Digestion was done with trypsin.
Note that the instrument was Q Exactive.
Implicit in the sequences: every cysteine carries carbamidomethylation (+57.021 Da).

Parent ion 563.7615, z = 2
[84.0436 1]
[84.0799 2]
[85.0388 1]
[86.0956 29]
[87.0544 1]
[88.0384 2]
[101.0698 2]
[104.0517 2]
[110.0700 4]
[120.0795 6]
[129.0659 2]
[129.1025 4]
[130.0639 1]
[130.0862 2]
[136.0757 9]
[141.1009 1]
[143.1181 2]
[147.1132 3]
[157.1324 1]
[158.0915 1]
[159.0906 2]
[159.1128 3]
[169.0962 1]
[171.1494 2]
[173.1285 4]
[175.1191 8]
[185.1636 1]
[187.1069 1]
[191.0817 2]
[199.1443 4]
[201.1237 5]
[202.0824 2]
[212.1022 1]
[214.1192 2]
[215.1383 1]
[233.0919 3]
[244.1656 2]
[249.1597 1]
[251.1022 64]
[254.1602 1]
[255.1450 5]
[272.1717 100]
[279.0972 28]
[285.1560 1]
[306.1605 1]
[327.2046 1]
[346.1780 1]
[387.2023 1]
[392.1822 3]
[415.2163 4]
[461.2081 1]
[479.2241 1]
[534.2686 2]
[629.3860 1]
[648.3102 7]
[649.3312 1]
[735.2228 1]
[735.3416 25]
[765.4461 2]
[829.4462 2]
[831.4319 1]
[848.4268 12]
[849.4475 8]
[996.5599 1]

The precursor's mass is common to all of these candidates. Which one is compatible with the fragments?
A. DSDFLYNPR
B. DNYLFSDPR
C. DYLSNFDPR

Candidate C.

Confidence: very strong
Peak labels: 86.0956 (Imm-L/I), 87.0544 (Imm-N), 88.0384 (a1), 120.0795 (Imm-F), 136.0757 (Imm-Y), 158.0915 (y1-NH3), 173.1285 (internal LS-CO), 175.1191 (y1), 201.1237 (internal LS), 202.0824 (internal SN), 251.1022 (a2), 254.1602 (y2-H2O), 255.1450 (y2-NH3), 272.1717 (y2), 279.0972 (b2), 387.2023 (y3), 392.1822 (b3), 461.2081 (b4-H2O), 534.2686 (y4), 648.3102 (y5), 735.3416 (y6), 848.4268 (y7)